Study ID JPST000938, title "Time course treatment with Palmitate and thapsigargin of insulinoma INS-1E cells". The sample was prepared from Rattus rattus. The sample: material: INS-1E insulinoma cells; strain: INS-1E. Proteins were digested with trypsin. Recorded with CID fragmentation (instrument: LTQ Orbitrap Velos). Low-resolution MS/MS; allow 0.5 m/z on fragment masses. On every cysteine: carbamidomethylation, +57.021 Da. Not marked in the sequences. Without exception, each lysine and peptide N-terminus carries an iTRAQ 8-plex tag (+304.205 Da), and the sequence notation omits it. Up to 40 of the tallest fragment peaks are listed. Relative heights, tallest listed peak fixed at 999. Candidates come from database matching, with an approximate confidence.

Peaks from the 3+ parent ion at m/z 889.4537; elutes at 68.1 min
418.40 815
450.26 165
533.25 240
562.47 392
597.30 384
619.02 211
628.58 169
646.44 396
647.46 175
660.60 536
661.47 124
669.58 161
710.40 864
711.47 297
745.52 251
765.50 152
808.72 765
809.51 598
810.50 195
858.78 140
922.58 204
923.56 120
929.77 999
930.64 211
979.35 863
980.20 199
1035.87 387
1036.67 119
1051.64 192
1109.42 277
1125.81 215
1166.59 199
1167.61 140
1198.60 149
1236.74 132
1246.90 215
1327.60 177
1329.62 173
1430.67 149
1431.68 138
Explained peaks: 450.26 is y3 +M(ox)QR, 597.30 is y4 +M(ox), 710.40 is y5 +L, 809.51 is y6 +V, 922.58 is y7 +L, 1051.64 is y8 +E, 1166.59 is y9 +D, 1329.62 is y10 +Y, 1430.67 is y11 +T, 418.40 is b1 +I, 628.58 is b3 +PI, 765.50 is b4 +H, 562.47 is b7^2 +NED, 1236.74 is b8 +I, 619.02 is b8^2, 669.58 is b9^2 +T, 808.72 is b11^2 +YD, 929.77 is b13^2 +EL, 979.35 is b14^2 +V, 1035.87 is b15^2 +L, 1109.42 is b16^2 +M(ox), 1246.90 is b18^2 +M(ox)Q, 660.60 is b9-H2O^2, 711.47 is y5 isotope, 810.50 is y6 isotope, 923.56 is y7 isotope, 1167.61 is y9 isotope, 1431.68 is y11 isotope
Top candidate: IPIHNEDITYDELVLM(ox)M(ox)QR
Posterior probability: 0.99
Mods: oxidation on M16 and oxidation on M17
Chemical formula: C109[13C]7H188N29[15N]O37S2
Error: -0.2 ppm
Explained intensity: 80%
From protein: RCG52996, isoform CRA_a (Tfg, Q6AYR1)
Residues: 24-42
Order not fixed by the main ion series: P2-I3, N5-D7, M17-Q18